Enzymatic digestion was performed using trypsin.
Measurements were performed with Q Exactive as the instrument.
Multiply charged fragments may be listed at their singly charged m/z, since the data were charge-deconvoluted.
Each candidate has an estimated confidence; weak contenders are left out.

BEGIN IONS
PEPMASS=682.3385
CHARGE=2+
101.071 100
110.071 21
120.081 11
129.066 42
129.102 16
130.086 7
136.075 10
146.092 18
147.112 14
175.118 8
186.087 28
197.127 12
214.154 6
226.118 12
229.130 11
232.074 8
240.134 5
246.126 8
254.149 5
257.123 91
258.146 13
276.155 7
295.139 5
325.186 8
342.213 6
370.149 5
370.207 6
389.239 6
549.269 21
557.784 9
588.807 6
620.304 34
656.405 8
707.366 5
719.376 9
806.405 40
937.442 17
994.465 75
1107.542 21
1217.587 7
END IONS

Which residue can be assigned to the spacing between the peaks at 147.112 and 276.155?
Taking the difference yields 129.043, in agreement with glutamate (E), residue mass 129.043.

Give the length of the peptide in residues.
Length: 13 residues.

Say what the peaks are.
y1 +K = 147.112; y2 +E = 276.155; y3 +I = 389.239; y4 +C[Carbamidomethyl] = 549.269; y5 +A = 620.304; y6 +V = 719.376; y7 +S = 806.405; y8 +M = 937.442; y9 +G = 994.465; y10 +L = 1107.542; b2 +AG = 129.066; b3 +Q = 257.123; b4 +L = 370.207; y1-H2O = 129.102; y1-NH3 = 130.086; y2-H2O = 258.146; a2 = 101.071; a3 = 229.130; a4 = 342.213; int. GQ = 186.087; int. AC[Carbamidomethyl] = 232.074

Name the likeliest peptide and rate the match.
AGQLGMSVAC[Carbamidomethyl]IEK (0.99)

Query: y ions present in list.
y1, y2, y3, y4, y5, y6, y7, y8, y9 and y10.

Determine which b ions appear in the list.
b2, b3 and b4.

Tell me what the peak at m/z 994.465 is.
It is y9 at m/z 994.465: the last 9 residues (GMSVACIEK), charge 1+.

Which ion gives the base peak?
What appears at m/z 101.071 is a2, namely the first 2 residues (AG), charge 1+, minus CO.